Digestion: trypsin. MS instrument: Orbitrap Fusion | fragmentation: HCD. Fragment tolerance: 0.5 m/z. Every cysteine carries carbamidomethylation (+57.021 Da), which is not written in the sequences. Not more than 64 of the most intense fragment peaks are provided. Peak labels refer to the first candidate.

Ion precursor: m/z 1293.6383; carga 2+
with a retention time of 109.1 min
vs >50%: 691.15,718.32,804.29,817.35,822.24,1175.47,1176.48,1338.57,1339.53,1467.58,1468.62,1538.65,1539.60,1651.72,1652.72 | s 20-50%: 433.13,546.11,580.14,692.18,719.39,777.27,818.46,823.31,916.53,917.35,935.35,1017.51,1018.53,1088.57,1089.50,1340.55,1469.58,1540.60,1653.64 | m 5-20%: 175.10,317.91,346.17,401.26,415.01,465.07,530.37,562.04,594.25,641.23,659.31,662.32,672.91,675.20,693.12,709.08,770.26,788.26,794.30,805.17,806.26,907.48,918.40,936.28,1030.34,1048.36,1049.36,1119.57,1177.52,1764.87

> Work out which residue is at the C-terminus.
Arginine, written R.

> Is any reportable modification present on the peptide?
Negative.

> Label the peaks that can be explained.
* 175.10 = y1
* 346.17 = b3-H2O
* 401.26 = y3
* 530.37 = y4
* 594.25 = b5
* 691.15 = b6-H2O
* 692.18 = b6-H2O 13C
* 709.08 = b6
* 718.32 = y6
* 719.39 = y6 13C
* 794.30 = a7
* 804.29 = b7-H2O
* 805.17 = b7-H2O 13C
* 817.35 = y7
* 818.46 = y7 13C
* 822.24 = b7
* 823.31 = b7 13C
* 916.53 = y8
* 917.35 = b8-H2O
* 918.40 = b8-H2O 13C
* 935.35 = b8
* 936.28 = b8 13C
* 1017.51 = y9
* 1018.53 = y9 13C
* 1030.34 = b9-H2O
* 1048.36 = b9
* 1088.57 = y10
* 1089.50 = y10 13C
* 1119.57 = b10
* 1175.47 = y11
* 1176.48 = y11 13C
* 1338.57 = y12
* 1339.53 = y12 13C
* 1467.58 = y13
* 1468.62 = y13 13C
* 1538.65 = y14
* 1539.60 = y14 13C
* 1651.72 = y15
* 1652.72 = y15 13C
* 1764.87 = y16

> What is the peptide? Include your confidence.
EFSDDDLILAEYSATVVGMEILR
Confidence: confident, 99%
Other contenders: none close